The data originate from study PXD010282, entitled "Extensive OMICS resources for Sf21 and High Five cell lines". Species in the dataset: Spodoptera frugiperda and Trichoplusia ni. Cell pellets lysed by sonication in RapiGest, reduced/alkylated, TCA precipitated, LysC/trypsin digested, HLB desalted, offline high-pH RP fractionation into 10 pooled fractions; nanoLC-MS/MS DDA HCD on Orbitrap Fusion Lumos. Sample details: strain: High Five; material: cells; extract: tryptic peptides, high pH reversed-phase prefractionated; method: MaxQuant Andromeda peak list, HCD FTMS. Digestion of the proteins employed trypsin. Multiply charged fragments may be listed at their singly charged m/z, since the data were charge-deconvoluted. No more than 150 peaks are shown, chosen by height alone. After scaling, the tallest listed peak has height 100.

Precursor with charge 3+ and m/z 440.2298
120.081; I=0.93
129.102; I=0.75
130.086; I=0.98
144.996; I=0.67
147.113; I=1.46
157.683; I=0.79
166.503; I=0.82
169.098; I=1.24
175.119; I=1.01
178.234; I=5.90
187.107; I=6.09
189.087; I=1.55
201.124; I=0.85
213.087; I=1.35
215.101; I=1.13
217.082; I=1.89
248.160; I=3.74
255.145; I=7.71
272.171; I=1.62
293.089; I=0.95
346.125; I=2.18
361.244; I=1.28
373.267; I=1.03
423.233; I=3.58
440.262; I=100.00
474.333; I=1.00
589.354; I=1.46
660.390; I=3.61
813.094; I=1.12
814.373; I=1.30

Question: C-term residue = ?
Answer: The residue is lysine (K).

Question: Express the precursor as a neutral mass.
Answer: In daltons, 1317.668, from (m/z − 1.00728) × 3.

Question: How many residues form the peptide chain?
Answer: 12 residues.

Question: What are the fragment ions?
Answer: 129.102 y1-H2O | 130.086 y1-NH3 | 147.113 y1 | 187.107 a2 | 215.101 b2 | 248.160 y2 | 346.125 SEE internal | 361.244 y3 | 474.333 y4 | 589.354 y5 | 660.390 y6

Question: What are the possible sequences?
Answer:
  DVSEEVADLLTK	confident